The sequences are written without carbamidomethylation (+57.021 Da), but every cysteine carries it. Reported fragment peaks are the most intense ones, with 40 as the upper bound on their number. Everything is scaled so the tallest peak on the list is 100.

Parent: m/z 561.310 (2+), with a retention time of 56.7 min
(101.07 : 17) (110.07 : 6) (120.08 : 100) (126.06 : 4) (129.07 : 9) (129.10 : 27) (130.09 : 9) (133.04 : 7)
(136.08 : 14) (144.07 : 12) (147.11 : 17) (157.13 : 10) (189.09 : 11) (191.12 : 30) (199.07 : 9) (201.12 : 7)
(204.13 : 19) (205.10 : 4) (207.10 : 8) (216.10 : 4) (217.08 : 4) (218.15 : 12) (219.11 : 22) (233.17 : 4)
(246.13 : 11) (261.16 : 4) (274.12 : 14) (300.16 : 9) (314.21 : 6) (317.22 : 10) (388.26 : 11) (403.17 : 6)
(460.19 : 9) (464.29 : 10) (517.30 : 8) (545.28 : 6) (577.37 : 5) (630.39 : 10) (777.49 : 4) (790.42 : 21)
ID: FAICLEGIAK
Certainty: probable, 90%
Could also be: none
PTMs: only the fixed ones | Chemical formula: C51H84N12O14S | Neutral mass: 1120.605 Da | Residues whose order the peaks leave open: F1-A2, G7-I8
Labelled peaks: imm(F) = 120.08; y1-H2O = 129.10; y1-NH3 = 130.09; imm(C(cam)) = 133.04; y1 = 147.11; a2 = 191.12; y2-NH3 = 201.12; y2 = 218.15; b2 = 219.11; internal-IC-CO = 246.13; internal-IC = 274.12; internal-LEG = 300.16; y3-NH3 = 314.21; y4 = 388.26; internal-CLE = 403.17; internal-CLEG = 460.19; y5 = 517.30; y6 = 630.39; y7 = 790.42

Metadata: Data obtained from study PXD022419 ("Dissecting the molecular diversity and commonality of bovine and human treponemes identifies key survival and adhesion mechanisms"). The protease used was trypsin. For these measurements the instrument was Q Exactive.